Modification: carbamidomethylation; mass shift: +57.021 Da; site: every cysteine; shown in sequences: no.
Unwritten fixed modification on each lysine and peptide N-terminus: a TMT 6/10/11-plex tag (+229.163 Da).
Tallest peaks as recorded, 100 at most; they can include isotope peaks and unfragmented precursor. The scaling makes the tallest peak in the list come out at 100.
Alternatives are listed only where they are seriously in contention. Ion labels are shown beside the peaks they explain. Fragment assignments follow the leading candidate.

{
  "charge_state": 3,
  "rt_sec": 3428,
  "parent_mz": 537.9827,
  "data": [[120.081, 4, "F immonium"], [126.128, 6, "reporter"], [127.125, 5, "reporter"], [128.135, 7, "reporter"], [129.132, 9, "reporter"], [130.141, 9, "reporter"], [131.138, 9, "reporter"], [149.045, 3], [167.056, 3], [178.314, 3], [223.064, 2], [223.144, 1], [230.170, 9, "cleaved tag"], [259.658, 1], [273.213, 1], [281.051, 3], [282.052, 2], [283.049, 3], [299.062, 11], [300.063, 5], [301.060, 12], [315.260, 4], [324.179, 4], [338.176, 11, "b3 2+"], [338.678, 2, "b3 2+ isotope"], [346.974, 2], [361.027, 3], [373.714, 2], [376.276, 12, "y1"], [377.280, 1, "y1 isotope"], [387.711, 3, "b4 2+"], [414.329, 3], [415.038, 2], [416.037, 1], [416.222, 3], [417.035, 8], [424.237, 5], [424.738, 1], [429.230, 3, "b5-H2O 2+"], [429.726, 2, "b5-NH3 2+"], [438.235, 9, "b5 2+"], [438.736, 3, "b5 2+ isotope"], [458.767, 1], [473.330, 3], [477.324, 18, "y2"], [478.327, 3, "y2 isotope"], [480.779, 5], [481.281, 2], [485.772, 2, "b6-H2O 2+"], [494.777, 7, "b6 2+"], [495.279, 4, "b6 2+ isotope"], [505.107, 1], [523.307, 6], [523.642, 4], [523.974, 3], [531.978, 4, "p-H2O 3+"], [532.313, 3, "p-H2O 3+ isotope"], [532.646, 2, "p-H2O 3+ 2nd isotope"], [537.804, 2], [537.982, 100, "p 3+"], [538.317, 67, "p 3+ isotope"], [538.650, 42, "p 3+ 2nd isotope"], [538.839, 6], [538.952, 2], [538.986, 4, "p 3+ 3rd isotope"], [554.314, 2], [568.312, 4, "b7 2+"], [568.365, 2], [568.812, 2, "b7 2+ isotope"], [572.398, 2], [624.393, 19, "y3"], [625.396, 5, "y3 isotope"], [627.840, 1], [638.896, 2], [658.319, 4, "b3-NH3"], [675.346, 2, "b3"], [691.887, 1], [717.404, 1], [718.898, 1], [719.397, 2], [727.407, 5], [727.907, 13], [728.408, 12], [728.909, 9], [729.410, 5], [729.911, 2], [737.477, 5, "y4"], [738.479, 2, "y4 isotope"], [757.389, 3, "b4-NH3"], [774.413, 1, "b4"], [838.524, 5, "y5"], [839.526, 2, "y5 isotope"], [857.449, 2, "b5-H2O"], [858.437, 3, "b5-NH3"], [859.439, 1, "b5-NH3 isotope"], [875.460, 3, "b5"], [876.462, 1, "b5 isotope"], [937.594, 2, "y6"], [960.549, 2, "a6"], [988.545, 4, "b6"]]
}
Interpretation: RCEVTLFTK
Chance of being right: 99%
PTMs: only the fixed ones
Theoretical neutral mass: 1610.9220 Da
Measured neutral mass: 1610.926 Da
Stretches of unproven order: R1-E3

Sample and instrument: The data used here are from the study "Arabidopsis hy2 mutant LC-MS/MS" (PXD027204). Sample origin: Arabidopsis thaliana. The study asks how the phytochromobilin synthase gene HY2 takes part in the salt stress response of Arabidopsis. Seedlings of wild type (Col-4) and the hy2 mutant were treated with 200 mM NaCl or water (mock) for 5 h. Proteins were compared by TMT6-labelled quantitative proteomics with peptide pre-fractionation. Seedlings lysed in urea/SDS buffer, FASP digestion, TMT6 labelling, offline pre-fractionation on Ultimate 3000, nano-LC-MS/MS on Orbitrap Fusion Lumos with EASY-nLC; Proteome Discoverer 2.1 and Scaffold Q+. Cleavage enzyme: trypsin. Instrument used: Orbitrap Fusion Lumos. Fragmentation used: HCD.